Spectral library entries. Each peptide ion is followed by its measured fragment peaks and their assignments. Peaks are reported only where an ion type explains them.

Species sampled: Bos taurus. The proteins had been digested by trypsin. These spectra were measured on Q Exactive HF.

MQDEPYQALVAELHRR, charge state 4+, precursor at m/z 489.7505
136.076 100 immonium Y
175.118 47 y1+
391.226 34 y6++
440.756 45 y7++
486.164 17 b4-H2O+
497.299 58 y8++
504.175 24 b4+
532.820 99 y9++
588.334 42 y10-NH3++
596.845 53 y10++
601.228 15 b5+
Reliability: 99%